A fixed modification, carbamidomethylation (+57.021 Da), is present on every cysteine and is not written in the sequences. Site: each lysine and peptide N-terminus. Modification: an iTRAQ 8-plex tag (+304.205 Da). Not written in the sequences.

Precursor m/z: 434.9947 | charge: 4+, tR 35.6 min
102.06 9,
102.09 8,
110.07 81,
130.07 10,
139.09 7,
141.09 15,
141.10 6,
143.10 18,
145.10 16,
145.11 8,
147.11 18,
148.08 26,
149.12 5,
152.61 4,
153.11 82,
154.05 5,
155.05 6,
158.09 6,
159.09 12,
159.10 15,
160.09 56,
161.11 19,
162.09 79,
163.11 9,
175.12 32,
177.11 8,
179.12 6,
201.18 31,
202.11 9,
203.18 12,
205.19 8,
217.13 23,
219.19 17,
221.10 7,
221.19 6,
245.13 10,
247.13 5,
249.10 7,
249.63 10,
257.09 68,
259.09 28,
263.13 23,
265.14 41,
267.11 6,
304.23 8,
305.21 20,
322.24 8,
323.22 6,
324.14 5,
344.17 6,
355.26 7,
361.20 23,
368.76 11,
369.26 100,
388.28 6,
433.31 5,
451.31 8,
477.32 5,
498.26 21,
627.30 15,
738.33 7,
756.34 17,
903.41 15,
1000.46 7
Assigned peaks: 175.12 = y1 +R | 361.20 = y2 +W | 498.26 = y3 +H | 249.63 = y3++ | 627.30 = y4 +E | 756.34 = y5 +E | 903.41 = y6 +F | 1000.46 = y7 +P | 369.26 = b1++ +K | 158.09 = y1-NH3 | 344.17 = y2-NH3 | 738.33 = y5-H2O | 102.06 = Imm-E | 110.07 = Imm-H | 159.09 = Imm-W
Plausible peptides:
* KPFEEHWR | 99%
Elemental formula: C67[13C]14H121N21[15N]2O19; Precursor mass error: -7.0 ppm; Share of listed intensity explained: 31%; Cleavages seen: 7 of 7; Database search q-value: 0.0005; Protein: Succinate dehydrogenase [ubiquinone] flavoprotein subunit, mitochondrial (SDHA, P31040); Protein positions: 616-623; Taxon: Homo sapiens; Measured neutral mass: 1735.950 Da

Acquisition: Sample source (organism): Homo sapiens. Recorded for this sample: material: uterosacral ligament connective tissue. The digesting enzyme was trypsin. Acquisition was done on Q Exactive.